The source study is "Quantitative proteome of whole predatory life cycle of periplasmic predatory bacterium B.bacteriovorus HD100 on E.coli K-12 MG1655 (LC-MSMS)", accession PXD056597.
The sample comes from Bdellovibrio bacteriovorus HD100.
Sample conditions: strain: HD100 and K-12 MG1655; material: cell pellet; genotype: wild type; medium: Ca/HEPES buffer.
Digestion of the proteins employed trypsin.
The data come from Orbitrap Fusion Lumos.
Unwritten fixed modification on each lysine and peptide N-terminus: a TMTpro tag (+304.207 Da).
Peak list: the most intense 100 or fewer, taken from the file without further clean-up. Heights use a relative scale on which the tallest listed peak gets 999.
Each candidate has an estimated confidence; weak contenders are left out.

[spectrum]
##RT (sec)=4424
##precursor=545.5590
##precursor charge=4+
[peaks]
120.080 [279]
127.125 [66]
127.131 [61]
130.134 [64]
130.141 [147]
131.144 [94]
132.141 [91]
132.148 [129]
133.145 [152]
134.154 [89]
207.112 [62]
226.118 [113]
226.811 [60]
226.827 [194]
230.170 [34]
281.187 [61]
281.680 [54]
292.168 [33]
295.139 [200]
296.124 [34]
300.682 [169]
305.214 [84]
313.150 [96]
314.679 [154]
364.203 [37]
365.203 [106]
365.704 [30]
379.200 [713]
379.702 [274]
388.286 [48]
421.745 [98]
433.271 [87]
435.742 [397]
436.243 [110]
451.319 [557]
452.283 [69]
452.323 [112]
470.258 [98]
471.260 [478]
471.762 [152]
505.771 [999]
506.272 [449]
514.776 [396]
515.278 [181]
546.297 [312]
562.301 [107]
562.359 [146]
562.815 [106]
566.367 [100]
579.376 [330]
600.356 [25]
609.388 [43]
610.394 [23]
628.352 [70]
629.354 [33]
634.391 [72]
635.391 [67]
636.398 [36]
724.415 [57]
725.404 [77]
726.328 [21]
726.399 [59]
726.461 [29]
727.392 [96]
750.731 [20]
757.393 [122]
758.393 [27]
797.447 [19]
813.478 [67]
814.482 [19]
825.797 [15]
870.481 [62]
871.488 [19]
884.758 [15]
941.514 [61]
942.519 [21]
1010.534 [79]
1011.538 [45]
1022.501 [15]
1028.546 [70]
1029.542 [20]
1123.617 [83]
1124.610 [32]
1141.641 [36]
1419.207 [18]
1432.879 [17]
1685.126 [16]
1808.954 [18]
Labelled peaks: y1+ 451.32 | y2+ 579.38 | y4+ 813.48 | b2+ 628.35 | b2++ 314.68 | b3+ 757.39 | b3++ 379.20 | b4+ 870.48 | b4++ 435.74 | b5+ 941.51 | b5++ 471.26 | b6+ 1028.55 | b6++ 514.78 | b7+ 1141.64 | b10++ 727.39 | y2-NH3++ 281.68 | b6-H2O+ 1010.53 | b6-H2O++ 505.77 | b7-H2O+ 1123.62 | a2+ 600.36 | int(PQ) 226.12 | int(PQS-H2O) 295.14 | int(PQS) 313.15 | Imm-F 120.08 | whole tag 305.21 | reporter ion 127.13 | reporter ion 127.13 | reporter ion 130.13 | reporter ion 130.14 | reporter ion 131.14 | reporter ion 132.14 | reporter ion 132.15 | reporter ion 133.15 | reporter ion 134.15 | b3++ iso1 379.70 | b4++ iso1 436.24 | y1+ iso1 452.32 | b5++ iso1 471.76 | b6-H2O++ iso1 506.27 | b6++ iso1 515.28 | b2+ iso1 629.35 | b3+ iso1 758.39 | y4+ iso1 814.48 | b4+ iso1 871.49 | b5+ iso1 942.52 | b6-H2O+ iso1 1011.54 | b6+ iso1 1029.54
Best candidate: WHEIASIPQSFQK
Confidence: secure
Next best: nothing close
Modified residues: only the fixed ones
Chemical formula: C89[13C]14H157N21[15N]4O26
Mass error: -0.6 ppm
Bonds covered: 10 of 12
From protein: Outer membrane lipoprotein Blc (blc, Q6MH35)
Position in protein: 37-49
Taxon: Bdellovibrio bacteriovorus
Order not fixed by the main ion series: W1-H2, P8-Q9